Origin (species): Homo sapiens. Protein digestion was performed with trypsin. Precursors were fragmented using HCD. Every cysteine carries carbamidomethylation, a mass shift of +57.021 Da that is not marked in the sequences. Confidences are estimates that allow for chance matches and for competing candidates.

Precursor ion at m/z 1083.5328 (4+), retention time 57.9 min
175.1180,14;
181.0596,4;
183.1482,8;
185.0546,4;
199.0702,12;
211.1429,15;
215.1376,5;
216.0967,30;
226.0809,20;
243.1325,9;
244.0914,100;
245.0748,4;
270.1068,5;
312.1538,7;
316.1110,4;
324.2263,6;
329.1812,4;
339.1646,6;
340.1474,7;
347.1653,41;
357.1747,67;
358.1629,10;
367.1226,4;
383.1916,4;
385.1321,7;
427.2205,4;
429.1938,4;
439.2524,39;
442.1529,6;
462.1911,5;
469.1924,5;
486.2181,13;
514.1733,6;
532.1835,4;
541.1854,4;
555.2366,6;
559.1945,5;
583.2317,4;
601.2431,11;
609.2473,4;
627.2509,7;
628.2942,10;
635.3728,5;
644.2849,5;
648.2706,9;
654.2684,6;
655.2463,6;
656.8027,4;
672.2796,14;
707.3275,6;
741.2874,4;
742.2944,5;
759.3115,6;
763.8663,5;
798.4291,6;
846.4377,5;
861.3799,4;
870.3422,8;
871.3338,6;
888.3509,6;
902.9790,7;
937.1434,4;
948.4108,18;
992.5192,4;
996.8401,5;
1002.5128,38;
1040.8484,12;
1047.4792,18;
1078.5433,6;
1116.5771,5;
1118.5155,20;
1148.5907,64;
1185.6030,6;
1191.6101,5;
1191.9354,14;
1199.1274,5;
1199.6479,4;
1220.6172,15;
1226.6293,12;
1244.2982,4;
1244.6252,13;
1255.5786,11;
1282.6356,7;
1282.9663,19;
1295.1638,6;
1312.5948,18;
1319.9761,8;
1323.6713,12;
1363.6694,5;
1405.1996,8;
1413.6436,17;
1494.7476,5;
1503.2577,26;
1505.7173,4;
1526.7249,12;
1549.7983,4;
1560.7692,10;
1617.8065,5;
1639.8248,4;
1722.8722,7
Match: NEIEDASEPLIDPVYGHGSQSLINLLLTGHAVSNVWDGDR [99%]
Modified residues: none
Molecular formula: C189H292N52O65
Calculated mass: 4330.1142 Da
Intensity explained: 83%
Bond coverage: 27 of 39
Protein's organism: Homo sapiens
Peak labels:
y1+ +R	175.12
y3+ +GD	347.17
y4+ +D	462.19
y5+ +W	648.27
y7+ +NV	861.38
y8+ +S	948.41
y9+ +V	1047.48
y10+ +A	1118.52
y11+ +H	1255.58
y11++	628.29
y12+ +G	1312.59
y12++	656.80
y13+ +T	1413.64
y13++	707.33
y14+ +L	1526.72
y14++	763.87
y15+ +L	1639.82
y23++	1226.63
y24++ +H	1295.16
y25++ +G	1323.67
y26++ +Y	1405.20
y28++ +PV	1503.26
y28+++	1002.51
y29++ +D	1560.77
y29+++	1040.85
y30+++ +I	1078.54
y32+++ +PL	1148.59
y33+++ +E	1191.61
y34+++ +S	1220.62
y35+++ +A	1244.30
y36+++ +D	1282.64
b2+ +NE	244.09
b3+ +I	357.17
b4+ +E	486.22
b5+ +D	601.24
b6+ +A	672.28
b7+ +S	759.31
b8+ +E	888.35
y28-NH3++	1494.75
b2-H2O+	226.08
b3-H2O+	339.16
b3-NH3+	340.15
b4-NH3+	469.19
b5-H2O+	583.23
b6-H2O+	654.27
b8-H2O+	870.34
b8-NH3+	871.33
a2+	216.10
a3+	329.18
a6+	644.28
internal PL-CO	183.15
internal PL	211.14
internal LT	215.14
internal EI	243.13
internal ED	245.07
internal DPV	312.15
internal EDA	316.11
internal PLI	324.23
internal IEDA	429.19
internal PLID	439.25
internal PLIDPV	635.37
y33+++ M+1	1191.94
y35+++ M+1	1244.63
y36+++ M+1	1282.97